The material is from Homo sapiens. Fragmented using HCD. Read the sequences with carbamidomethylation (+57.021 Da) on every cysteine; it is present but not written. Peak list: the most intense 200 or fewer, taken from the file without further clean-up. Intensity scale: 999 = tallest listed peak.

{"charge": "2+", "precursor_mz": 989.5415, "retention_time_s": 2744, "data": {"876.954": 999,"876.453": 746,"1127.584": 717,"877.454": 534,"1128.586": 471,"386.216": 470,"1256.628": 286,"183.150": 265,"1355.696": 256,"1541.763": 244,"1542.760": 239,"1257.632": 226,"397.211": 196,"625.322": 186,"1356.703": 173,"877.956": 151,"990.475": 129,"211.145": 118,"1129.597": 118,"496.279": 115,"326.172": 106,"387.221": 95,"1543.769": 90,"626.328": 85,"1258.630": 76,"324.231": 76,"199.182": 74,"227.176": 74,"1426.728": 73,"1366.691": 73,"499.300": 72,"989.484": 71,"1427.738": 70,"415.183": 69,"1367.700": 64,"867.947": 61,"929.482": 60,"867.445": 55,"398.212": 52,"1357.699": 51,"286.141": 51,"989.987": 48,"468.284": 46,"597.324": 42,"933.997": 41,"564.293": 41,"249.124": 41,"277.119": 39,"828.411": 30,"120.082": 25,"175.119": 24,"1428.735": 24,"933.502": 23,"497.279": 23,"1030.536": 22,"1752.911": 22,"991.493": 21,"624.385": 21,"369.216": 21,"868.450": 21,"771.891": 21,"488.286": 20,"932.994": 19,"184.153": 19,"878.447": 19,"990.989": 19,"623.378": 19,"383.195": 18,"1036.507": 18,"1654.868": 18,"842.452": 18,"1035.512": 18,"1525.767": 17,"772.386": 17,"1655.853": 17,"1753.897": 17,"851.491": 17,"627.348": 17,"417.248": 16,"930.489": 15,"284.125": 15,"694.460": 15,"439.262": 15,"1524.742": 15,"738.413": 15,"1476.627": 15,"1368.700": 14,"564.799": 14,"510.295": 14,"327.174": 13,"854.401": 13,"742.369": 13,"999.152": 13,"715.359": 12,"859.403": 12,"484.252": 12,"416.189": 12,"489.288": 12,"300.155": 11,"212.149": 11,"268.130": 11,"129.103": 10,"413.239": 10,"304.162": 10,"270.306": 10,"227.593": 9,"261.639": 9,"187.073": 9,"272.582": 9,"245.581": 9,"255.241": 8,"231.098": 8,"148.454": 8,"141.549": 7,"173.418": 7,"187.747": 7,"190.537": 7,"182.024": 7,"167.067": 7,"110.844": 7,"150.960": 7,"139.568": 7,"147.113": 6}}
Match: LLPIN(deam)AVEPTSSQQIPNR
Estimated confidence: 99%
Mods: deamidation on N5; Calculated monoisotopic mass: 1977.0531 Da; Mass error: +7.8 ppm; Matched intensity: 86%; Bonds covered: 14 of 17; Protein match: Probable methyltransferase-like protein 25 (METTL25, Q8N6Q8); Taxon: Homo sapiens; Observed mass: 1977.068 Da; Order not shown by the fragments: S12-Q14, P16-N17
Ion assignments: 175.12 -> y1; 183.15 -> internal LP-CO; 184.15 -> internal LP-CO 13C; 187.07 -> internal N(deam)A; 199.18 -> a2; 211.15 -> internal LP; 212.15 -> internal LP 13C; 227.18 -> b2; 286.14 -> internal N(deam)AV; 300.16 -> internal IN(deam)A; 324.23 -> b3; 326.17 -> internal PIN(deam); 327.17 -> internal PIN(deam) 13C; 386.22 -> y3; 387.22 -> y3 13C; 397.21 -> internal PIN(deam)A; 398.21 -> internal PIN(deam)A 13C; 415.18 -> internal N(deam)AVE; 416.19 -> internal N(deam)AVE 13C; 496.28 -> internal PIN(deam)AV; 497.28 -> internal PIN(deam)AV 13C; 499.30 -> y4; 564.29 -> y10++; 564.80 -> y10++ 13C; 623.38 -> b6; 625.32 -> internal PIN(deam)AVE; 626.33 -> internal PIN(deam)AVE 13C; 842.45 -> y7; 851.49 -> b8; 867.45 -> y16-H2O++; 867.95 -> y16-H2O++ 13C; 868.45 -> y16-H2O++ 13C2; 876.45 -> y16++; 876.95 -> y16++ 13C; 877.45 -> y16++ 13C2; 877.96 -> y16++ 13C3; 929.48 -> y8; 930.49 -> y8 13C; 932.99 -> y17++; 933.50 -> y17++ 13C; 934.00 -> y17++ 13C2; 1030.54 -> y9; 1127.58 -> y10; 1128.59 -> y10 13C; 1129.60 -> y10 13C2; 1256.63 -> y11; 1257.63 -> y11 13C; 1258.63 -> y11 13C2; 1355.70 -> y12; 1356.70 -> y12 13C; 1357.70 -> y12 13C2; 1426.73 -> y13; 1427.74 -> y13 13C; 1428.74 -> y13 13C2; 1524.74 -> y14-NH3; 1541.76 -> y14; 1542.76 -> y14 13C; 1543.77 -> y14 13C2